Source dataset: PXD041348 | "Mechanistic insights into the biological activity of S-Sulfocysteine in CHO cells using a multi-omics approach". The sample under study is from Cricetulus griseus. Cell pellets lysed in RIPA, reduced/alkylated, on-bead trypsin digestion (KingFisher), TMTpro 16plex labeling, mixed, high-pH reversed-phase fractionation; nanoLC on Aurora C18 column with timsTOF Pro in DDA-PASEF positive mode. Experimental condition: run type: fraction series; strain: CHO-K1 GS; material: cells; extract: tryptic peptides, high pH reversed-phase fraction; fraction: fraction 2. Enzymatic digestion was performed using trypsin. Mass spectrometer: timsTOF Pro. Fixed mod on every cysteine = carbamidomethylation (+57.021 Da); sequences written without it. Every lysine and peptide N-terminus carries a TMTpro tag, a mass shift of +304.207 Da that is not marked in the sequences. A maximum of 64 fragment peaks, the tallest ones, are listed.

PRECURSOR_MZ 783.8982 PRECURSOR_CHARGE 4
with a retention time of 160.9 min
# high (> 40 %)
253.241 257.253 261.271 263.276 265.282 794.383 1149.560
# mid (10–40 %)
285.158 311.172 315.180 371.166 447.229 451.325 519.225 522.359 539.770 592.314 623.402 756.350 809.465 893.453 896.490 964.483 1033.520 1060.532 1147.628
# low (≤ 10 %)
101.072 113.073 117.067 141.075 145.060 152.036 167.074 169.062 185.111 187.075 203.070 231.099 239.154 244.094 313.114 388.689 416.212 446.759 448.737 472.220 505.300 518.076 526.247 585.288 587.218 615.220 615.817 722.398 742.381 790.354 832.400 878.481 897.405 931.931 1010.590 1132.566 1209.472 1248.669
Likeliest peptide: AESSDVANAVLDGADCIMLSGETAK [fairly high, 90%]
PTMs: only the fixed ones | Elemental formula: C118[13C]14H220N30[15N]4O48S2 | Monoisotopic mass: 3131.5612 Da | Cleavages seen: 10 of 24 | Measured neutral mass: 3131.564 Da
Peak annotations: 244.094 is DGA internal; 451.325 is y1; 505.300 is b2; 522.359 is y2; 623.402 is y3; 794.383 is b5; 809.465 is y5; 878.481 is y6-H2O; 893.453 is b6; 896.490 is y6; 964.483 is b7; 1060.532 is b8-H2O; 1132.566 is b9-NH3; 1149.560 is b9